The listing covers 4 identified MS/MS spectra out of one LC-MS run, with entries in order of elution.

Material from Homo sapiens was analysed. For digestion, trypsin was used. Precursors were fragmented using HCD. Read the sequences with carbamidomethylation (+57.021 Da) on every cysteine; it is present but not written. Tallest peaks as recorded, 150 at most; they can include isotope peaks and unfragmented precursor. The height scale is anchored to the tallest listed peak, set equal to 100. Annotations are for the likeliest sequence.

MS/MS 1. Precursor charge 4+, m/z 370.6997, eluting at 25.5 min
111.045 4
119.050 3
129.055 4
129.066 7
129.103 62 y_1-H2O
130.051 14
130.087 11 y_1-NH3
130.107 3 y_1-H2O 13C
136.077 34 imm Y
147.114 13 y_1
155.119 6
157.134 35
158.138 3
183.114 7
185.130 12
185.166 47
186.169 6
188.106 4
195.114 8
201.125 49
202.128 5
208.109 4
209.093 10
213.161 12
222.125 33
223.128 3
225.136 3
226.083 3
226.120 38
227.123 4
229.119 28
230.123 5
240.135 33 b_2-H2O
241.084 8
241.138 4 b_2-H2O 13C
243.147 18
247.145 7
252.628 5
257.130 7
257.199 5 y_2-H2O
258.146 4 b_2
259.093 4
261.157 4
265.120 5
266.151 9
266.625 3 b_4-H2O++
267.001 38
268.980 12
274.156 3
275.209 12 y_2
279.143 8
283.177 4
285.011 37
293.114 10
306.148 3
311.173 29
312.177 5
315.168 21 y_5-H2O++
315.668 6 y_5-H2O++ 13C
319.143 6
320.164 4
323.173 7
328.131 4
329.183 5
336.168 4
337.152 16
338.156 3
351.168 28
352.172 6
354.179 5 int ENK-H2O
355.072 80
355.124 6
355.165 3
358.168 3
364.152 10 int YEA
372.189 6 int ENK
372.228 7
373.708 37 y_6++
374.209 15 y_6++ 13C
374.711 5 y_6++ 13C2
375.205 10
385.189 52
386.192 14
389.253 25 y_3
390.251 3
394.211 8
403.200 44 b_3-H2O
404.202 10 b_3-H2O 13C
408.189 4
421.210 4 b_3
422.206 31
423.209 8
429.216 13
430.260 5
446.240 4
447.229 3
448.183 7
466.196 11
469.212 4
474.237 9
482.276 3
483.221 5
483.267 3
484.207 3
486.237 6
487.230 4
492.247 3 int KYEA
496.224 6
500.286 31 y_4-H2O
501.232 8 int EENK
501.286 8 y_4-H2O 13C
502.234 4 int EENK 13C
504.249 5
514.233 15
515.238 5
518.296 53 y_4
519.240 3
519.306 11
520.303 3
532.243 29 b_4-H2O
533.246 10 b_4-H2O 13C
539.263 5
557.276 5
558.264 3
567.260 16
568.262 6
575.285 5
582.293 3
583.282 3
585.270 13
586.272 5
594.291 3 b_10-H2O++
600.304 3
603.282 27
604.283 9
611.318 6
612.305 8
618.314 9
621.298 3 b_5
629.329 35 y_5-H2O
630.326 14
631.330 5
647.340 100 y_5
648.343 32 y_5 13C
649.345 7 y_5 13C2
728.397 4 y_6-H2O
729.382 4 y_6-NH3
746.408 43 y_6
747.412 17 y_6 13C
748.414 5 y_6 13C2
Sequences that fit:
- EKYEAIVEENKK [99%]

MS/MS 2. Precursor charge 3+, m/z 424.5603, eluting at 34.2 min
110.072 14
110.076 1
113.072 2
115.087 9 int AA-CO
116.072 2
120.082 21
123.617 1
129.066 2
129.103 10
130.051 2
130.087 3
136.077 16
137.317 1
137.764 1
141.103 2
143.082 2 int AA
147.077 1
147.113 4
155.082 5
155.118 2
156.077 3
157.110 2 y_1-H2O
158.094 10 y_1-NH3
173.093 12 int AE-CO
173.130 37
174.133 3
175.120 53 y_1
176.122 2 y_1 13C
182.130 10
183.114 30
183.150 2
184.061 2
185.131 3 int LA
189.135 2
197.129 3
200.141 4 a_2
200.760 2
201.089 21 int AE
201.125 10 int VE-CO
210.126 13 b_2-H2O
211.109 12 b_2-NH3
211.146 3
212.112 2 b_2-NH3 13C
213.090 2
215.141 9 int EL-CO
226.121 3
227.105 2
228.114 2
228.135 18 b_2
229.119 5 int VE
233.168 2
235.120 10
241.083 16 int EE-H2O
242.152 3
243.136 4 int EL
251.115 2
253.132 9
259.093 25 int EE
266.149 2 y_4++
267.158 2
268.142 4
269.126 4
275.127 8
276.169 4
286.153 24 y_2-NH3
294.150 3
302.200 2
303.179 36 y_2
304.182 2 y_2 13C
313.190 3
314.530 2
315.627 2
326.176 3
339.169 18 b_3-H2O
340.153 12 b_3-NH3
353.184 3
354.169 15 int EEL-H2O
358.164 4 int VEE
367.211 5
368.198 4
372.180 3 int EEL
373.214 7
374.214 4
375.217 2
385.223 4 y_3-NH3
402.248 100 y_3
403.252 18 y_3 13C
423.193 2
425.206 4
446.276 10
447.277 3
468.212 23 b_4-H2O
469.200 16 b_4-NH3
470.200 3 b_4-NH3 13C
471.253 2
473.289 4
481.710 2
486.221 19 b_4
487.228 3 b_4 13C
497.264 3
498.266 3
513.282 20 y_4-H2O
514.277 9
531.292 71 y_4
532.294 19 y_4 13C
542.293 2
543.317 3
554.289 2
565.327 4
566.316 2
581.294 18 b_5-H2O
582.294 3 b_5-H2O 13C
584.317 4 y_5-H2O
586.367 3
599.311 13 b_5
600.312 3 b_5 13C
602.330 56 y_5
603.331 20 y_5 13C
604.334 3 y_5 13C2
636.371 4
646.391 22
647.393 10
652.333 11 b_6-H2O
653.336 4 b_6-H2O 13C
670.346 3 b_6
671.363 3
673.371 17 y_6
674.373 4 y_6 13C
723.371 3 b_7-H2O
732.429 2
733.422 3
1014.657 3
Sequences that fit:
- QVEELAAEVQR [99%]

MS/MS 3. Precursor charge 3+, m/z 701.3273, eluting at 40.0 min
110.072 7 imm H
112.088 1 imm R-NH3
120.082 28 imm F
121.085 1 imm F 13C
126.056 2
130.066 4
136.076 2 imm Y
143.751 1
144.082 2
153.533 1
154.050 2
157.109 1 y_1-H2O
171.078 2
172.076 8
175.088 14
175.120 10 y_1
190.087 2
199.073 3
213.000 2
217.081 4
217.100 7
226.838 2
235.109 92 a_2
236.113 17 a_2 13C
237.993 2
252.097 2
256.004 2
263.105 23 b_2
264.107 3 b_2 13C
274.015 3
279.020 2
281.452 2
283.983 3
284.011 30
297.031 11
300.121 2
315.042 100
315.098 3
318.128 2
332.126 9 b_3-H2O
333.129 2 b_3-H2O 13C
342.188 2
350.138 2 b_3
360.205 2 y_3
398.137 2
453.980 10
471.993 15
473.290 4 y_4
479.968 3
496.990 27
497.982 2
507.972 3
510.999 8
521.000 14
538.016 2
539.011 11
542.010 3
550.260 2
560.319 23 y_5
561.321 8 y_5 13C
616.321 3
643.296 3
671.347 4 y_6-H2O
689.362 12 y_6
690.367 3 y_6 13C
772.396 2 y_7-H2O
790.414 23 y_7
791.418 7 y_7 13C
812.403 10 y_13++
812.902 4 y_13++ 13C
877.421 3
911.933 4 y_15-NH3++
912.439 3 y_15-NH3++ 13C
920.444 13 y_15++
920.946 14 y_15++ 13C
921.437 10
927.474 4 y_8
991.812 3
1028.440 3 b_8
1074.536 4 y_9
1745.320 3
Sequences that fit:
- DFSETYERFHTESLQGR [99%]

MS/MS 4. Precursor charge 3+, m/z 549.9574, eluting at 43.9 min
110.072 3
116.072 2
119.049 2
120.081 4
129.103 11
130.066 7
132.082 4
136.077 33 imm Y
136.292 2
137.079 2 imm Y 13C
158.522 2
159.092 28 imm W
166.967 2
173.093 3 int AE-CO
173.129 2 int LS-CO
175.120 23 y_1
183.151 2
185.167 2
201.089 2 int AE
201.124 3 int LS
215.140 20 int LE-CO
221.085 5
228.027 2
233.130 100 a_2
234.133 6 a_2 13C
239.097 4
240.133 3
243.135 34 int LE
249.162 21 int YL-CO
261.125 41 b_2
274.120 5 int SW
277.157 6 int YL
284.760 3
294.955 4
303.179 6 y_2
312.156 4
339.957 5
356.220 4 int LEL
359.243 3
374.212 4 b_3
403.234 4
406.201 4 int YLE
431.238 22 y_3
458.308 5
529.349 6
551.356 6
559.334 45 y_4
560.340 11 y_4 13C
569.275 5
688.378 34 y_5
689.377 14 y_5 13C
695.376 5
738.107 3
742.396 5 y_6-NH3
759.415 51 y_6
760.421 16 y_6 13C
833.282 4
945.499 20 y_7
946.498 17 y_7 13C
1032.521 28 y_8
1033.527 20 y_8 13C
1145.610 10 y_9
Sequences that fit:
- PYLELSWAEKQQR [99%]